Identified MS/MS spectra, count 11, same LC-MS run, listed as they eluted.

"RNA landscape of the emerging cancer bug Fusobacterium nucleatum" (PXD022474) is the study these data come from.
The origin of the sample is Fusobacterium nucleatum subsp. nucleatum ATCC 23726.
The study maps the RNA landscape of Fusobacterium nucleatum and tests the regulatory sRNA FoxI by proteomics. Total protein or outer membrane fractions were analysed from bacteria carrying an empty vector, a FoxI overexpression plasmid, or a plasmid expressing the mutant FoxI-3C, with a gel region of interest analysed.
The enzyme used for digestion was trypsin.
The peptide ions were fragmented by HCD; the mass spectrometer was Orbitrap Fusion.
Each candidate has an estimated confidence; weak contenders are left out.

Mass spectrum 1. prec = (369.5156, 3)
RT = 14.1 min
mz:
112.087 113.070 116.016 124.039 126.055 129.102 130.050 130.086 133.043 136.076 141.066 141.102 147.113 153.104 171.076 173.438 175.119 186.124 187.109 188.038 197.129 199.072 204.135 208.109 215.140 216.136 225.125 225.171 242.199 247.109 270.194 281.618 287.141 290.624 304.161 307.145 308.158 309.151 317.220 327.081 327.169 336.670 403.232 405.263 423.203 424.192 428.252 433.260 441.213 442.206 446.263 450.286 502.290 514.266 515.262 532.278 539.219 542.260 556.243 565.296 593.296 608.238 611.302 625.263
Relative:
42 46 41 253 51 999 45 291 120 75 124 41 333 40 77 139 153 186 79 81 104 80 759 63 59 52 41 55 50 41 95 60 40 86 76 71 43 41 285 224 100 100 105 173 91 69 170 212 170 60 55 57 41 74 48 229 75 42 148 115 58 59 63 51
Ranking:
1) ESKNDSELGK (90%)
Chemical formula: C44H75N13O20
Residues whose order the peaks leave open: E1-S6
Peak labels:
y1: 147.113
y2: 204.135
y3: 317.220
y4: 446.263
y1-H2O: 129.102
y1-NH3: 130.086
y2-H2O: 186.124
y2-NH3: 187.109
y4-H2O: 428.252
b2-H2O: 199.072
b3-H2O: 327.169
b4-H2O: 441.213
b5-H2O: 556.243

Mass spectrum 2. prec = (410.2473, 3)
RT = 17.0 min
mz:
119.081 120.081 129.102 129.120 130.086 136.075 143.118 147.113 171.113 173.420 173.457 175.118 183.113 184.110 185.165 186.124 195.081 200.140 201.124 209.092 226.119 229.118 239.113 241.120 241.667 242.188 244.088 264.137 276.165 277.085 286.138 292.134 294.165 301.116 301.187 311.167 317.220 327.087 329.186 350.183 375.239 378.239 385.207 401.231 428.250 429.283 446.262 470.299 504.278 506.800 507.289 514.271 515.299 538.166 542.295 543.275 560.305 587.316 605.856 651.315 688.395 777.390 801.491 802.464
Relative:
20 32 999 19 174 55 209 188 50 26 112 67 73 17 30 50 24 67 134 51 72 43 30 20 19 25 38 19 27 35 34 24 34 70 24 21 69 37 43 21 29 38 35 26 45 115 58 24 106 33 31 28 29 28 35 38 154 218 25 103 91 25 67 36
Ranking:
1) AKEVLKNEGIK (99%)
Chemical formula: C54H97N15O17
Residues whose order the peaks leave open: A1-K2, G9-I10
Peak labels:
y1: 147.113
y3: 317.220
y4: 446.262
y5: 560.305
y6: 688.395
y7: 801.491
y9++: 515.299
b2: 200.140
b3: 329.186
b4: 428.250
y1-H2O: 129.102
y1-NH3: 130.086
y2-H2O: 242.188
y5-H2O: 542.295
y5-NH3: 543.275
b2-NH3: 183.113
b3-H2O: 311.167
a3: 301.187
int NEG: 301.116
int KEVL: 470.299

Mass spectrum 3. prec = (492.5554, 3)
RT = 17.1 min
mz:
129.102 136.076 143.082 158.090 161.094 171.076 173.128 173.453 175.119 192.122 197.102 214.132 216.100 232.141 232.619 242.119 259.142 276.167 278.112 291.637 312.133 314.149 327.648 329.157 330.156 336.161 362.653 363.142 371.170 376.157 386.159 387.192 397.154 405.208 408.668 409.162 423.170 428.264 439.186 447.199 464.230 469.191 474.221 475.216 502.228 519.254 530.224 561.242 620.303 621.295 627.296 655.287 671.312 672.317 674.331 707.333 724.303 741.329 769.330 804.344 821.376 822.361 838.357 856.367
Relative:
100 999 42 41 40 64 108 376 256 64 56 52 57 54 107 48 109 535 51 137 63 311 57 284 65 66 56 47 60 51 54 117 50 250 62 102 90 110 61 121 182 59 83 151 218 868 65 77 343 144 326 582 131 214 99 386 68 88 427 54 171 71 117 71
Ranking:
1) GRDYYNSTNETR (99%)
Chemical formula: C60H90N20O24
Residues whose order the peaks leave open: G1-R2
Peak labels:
y1: 175.119
y2: 276.167
y3: 405.208
y4: 519.254
y5: 620.303
y6: 707.333
y7: 821.376
b2: 214.132
b3: 329.157
b5: 655.287
b6: 769.330
b7: 856.367
y1-NH3: 158.090
y2-NH3: 259.142
y4-NH3: 502.228
y7-NH3: 804.344
b2-NH3: 197.102
b3-NH3: 312.133
b7-H2O: 838.357
a6: 741.329
int TN: 216.100
int YN: 278.112
imm Y: 136.076

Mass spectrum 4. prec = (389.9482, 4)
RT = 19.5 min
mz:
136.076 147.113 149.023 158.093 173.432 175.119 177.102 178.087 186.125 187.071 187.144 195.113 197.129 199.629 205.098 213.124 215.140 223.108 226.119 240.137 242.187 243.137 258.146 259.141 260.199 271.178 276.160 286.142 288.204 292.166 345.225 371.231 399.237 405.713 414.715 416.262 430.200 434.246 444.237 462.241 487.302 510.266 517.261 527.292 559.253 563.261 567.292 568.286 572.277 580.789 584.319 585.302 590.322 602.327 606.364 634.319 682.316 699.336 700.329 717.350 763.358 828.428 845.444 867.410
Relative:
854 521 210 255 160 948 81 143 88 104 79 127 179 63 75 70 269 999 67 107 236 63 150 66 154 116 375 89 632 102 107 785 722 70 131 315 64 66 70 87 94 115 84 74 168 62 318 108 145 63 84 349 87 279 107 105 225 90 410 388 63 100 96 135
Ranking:
1) SYKEGFKDGEQLR (99%)
Chemical formula: C68H105N19O23
Residues whose order the peaks leave open: S1-F6, G9-E10
Peak labels:
y1: 175.119
y2: 288.204
y3: 416.262
y5: 602.327
y6: 717.350
y7: 845.444
y1-NH3: 158.093
y2-NH3: 271.178
y3-NH3: 399.237
y4-H2O: 527.292
y5-H2O: 584.319
y5-NH3: 585.302
y6-H2O: 699.336
y6-NH3: 700.329
y7-NH3: 828.428
y7-NH3++: 414.715
y10-H2O++: 580.789
a2: 223.108
int GF-CO: 177.102
int EG: 187.071
int GF: 205.098
int KE-H2O: 240.137
int KE: 258.146
int YK: 292.166
imm Y: 136.076

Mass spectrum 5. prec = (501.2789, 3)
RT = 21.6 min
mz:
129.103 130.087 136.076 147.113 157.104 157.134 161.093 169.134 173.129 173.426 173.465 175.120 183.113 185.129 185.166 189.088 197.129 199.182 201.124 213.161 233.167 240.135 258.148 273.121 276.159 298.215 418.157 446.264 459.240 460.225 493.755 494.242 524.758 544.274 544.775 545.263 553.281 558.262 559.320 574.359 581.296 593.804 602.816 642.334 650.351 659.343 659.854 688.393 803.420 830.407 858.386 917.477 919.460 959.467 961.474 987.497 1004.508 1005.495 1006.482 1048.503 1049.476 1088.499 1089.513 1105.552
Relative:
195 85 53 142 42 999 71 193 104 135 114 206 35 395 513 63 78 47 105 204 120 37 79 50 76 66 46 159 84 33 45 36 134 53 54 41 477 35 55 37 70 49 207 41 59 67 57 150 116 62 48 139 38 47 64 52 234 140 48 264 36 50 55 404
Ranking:
1) AIIVTSNDNKGLEK (99%)
Chemical formula: C64H112N18O23
Residues whose order the peaks leave open: A1-I2, G11-L12
Peak labels:
y1: 147.113
y2: 276.159
y4: 446.264
y5: 574.359
y6: 688.393
y7: 803.420
y8: 917.477
y8++: 459.240
y9: 1004.508
y10: 1105.552
y10++: 553.281
y11++: 602.816
b2: 185.129
b3: 298.215
y1-H2O: 129.103
y1-NH3: 130.087
y2-H2O: 258.148
y9-NH3: 987.497
y9-H2O++: 493.755
y9-NH3++: 494.242
y10-H2O++: 544.274
y10-NH3++: 544.775
y11-H2O++: 593.804
y12-H2O++: 650.351
a2: 157.134
int TS-CO: 161.093
int VT-CO: 173.129
int VT-H2O: 183.113
int IV-CO: 185.166
int TS: 189.088
int VT: 201.124
int IV: 213.161
int TSND: 418.157

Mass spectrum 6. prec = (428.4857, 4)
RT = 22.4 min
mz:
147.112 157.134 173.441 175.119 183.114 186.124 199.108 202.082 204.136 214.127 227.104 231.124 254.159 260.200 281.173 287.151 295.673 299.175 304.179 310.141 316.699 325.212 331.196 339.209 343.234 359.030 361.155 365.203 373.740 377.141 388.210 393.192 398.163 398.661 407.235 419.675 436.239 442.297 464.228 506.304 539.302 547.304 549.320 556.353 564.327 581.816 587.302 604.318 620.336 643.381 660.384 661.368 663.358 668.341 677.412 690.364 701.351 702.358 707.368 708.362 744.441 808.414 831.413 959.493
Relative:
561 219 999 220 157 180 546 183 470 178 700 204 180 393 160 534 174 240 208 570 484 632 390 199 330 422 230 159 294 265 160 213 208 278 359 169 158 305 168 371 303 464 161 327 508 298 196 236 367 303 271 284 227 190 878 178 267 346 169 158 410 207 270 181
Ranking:
1) KHLNALPETSNVM[Oxidation]LK (99%)
Chemical formula: C74H127N21O23S
Residues whose order the peaks leave open: K1-A5, P7-E8
Peak labels:
y1: 147.112
y2: 260.200
y3: 407.235
y4: 506.304
y5: 620.336
y6: 707.368
y7: 808.414
b5: 564.327
b6: 677.412
b6++: 339.209
y3-CH4SO: 343.234
y6-CH4SO: 643.381
b5-NH3: 547.304
b6-NH3: 660.384
int NVM[Oxidation]: 361.155

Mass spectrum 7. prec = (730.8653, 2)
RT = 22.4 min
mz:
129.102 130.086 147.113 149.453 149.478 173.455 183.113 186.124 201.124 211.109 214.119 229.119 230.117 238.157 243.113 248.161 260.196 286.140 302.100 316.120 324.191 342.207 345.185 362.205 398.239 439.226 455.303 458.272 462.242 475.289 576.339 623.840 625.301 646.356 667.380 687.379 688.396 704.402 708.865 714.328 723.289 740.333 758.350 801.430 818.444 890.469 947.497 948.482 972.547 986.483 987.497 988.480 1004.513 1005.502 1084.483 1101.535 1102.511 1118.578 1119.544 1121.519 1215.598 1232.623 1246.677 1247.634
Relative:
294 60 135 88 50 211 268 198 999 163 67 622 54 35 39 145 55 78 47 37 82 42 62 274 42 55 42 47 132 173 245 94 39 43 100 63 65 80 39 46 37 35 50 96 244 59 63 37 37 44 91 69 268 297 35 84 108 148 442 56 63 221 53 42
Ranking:
1) EVLDGENQTLNTK (99%)
Chemical formula: C60H101N17O25
Residues whose order the peaks leave open: E1-V2
Peak labels:
y1: 147.113
y2: 248.161
y3: 362.205
y4: 475.289
y5: 576.339
y6: 704.402
y7: 818.444
y8: 947.497
y9: 1004.513
y10: 1119.544
y11: 1232.623
b2: 229.119
b3: 342.207
y1-H2O: 129.102
y1-NH3: 130.086
y3-NH3: 345.185
y4-NH3: 458.272
y6-NH3: 687.379
y7-NH3: 801.430
y9-H2O: 986.483
y9-NH3: 987.497
y10-H2O: 1101.535
y10-NH3: 1102.511
y11-NH3: 1215.598
b2-H2O: 211.109
b3-H2O: 324.191
b4-H2O: 439.226
b6-H2O: 625.301
a2: 201.124
int QT: 230.117
int NQ: 243.113
int LDG: 286.140
int DGE: 302.100

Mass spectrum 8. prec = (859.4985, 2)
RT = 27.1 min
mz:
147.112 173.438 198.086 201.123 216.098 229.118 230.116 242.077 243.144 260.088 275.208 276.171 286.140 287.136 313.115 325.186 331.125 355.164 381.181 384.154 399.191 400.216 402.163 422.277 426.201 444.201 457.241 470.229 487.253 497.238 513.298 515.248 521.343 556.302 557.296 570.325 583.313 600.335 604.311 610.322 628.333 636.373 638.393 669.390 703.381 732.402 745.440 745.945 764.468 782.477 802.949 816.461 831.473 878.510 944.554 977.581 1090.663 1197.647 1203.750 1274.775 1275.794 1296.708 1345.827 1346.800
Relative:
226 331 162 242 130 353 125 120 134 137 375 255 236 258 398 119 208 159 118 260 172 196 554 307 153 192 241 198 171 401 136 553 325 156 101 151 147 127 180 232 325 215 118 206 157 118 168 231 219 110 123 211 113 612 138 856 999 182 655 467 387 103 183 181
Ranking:
1) LDGSAALLVNKDVFKK (99%)
Chemical formula: C78H132N20O23
Residues whose order the peaks leave open: none
Peak labels:
y1: 147.112
y2: 275.208
y3: 422.277
y4: 521.343
y5: 636.373
y6: 764.468
y7: 878.510
y8: 977.581
y9: 1090.663
y10: 1203.750
y11: 1274.775
y12: 1345.827
y14++: 745.440
y15++: 802.949
b2: 229.118
b3: 286.140
b6: 515.248
b7: 628.333
b12: 1197.647
b13: 1296.708
b4-H2O: 355.164
b5-H2O: 426.201
b6-H2O: 497.238
b7-H2O: 610.322
a2: 201.123
a6: 487.253
a7: 600.335
int GSA-H2O: 198.086
int GSA: 216.098
int DGS-H2O: 242.077
int NK: 243.144
int DGS: 260.088
int FK: 276.171
int GSAA: 287.136
int DGSA: 331.125
int VNKD: 457.241
y14++ iso1: 745.945

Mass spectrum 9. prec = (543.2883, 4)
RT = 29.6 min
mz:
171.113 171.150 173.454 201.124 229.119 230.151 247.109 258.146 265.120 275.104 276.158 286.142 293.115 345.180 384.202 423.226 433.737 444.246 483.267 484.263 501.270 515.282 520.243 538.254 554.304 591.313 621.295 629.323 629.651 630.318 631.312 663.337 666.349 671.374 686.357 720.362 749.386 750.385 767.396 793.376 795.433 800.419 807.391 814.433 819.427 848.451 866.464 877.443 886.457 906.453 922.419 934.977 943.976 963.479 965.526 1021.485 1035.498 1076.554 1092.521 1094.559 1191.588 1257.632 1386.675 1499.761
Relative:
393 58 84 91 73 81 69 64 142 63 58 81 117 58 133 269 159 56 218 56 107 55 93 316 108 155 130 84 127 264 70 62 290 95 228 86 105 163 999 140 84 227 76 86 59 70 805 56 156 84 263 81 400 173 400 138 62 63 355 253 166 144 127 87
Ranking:
1) IGIDGSKLEYEVVTKDFEK (99%)
Chemical formula: C98H156N22O33
Residues whose order the peaks leave open: G5-S6, E18-K19
Peak labels:
y2: 276.158
y3: 423.226
y4: 538.254
y5: 666.349
y6: 767.396
y6++: 384.202
y7: 866.464
y7++: 433.737
y8: 965.526
y8++: 483.267
y9: 1094.559
y10: 1257.632
y10++: 629.323
y11: 1386.675
y12: 1499.761
y12++: 750.385
y13++: 814.433
y15++: 886.457
y15+++: 591.313
y16++: 943.976
y16+++: 629.651
y18+++: 686.357
b2: 171.113
b7: 671.374
b10: 1076.554
y2-H2O: 258.146
y4-H2O: 520.243
y6-H2O: 749.386
y7-H2O: 848.451
y15-H2O++: 877.443
y16-H2O++: 934.977
int VT: 201.124
int ID: 229.119
int TK: 230.151
int EY-CO: 265.120
int EY-H2O: 275.104
int GID: 286.142
int EY: 293.115
int TKD: 345.180
int VTKD: 444.246

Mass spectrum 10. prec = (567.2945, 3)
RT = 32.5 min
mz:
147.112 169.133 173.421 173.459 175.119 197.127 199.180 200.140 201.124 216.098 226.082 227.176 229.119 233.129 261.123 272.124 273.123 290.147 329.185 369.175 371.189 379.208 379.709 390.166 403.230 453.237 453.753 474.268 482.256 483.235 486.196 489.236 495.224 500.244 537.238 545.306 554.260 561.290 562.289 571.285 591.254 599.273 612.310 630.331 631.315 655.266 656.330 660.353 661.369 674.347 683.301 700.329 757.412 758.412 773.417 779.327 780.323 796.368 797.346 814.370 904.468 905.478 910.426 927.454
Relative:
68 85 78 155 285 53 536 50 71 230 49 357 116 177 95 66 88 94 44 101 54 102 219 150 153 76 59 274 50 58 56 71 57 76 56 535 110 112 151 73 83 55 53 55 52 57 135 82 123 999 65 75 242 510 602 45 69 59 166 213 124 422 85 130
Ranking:
1) TNINGAENIVEAAIDR (99%)
Chemical formula: C70H118N22O27
Residues whose order the peaks leave open: T1-N2, N4-G5
Peak labels:
y1: 175.119
y2: 290.147
y3: 403.230
y4: 474.268
y5: 545.306
y6: 674.347
y7: 773.417
b2: 216.098
b3: 329.185
b5: 500.244
b6: 571.285
b7: 700.329
b8: 814.370
b9: 927.454
y2-NH3: 273.123
b6-NH3: 554.260
b7-NH3: 683.301
b8-NH3: 797.346
b9-NH3: 910.426
p-H2O+++: 561.290
int VE-CO: 201.124
int VE: 229.119
int EAA: 272.124

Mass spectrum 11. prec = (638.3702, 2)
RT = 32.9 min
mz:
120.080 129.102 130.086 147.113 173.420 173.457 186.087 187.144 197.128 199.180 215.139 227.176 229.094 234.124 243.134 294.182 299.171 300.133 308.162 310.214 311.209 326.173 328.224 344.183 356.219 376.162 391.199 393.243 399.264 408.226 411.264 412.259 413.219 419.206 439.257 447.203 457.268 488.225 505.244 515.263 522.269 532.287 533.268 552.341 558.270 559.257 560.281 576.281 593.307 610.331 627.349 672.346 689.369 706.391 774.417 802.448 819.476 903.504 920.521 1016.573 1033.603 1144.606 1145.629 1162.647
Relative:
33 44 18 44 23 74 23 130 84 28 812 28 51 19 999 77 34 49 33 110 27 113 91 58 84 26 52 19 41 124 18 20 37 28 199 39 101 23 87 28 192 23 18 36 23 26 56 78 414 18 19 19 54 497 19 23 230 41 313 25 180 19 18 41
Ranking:
1) IEITIIANNFK (99%)
Chemical formula: C59H98N14O17
Residues whose order the peaks leave open: none
Peak labels:
y1: 147.113
y2: 294.182
y3: 408.226
y4: 522.269
y5: 593.307
y6: 706.391
y7: 819.476
y8: 920.521
y9: 1033.603
y10: 1162.647
b2: 243.134
b3: 356.219
b4: 457.268
y1-H2O: 129.102
y1-NH3: 130.086
y3-NH3: 391.199
y4-NH3: 505.244
y5-NH3: 576.281
y6-NH3: 689.369
y7-NH3: 802.448
y8-NH3: 903.504
y9-NH3: 1016.573
y10-NH3: 1145.629
b4-H2O: 439.257
b5-H2O: 552.341
a2: 215.139
a3: 328.224
int AN: 186.087
int II-CO: 199.180
int II: 227.176
int NN: 229.094
int IAN: 299.171
int ANN: 300.133
int EIT-H2O: 326.173
int EIT: 344.183
int NNF: 376.162
int TIIA: 399.264
int IIAN: 412.259
int IANN: 413.219
int ANNF: 447.203
imm F: 120.080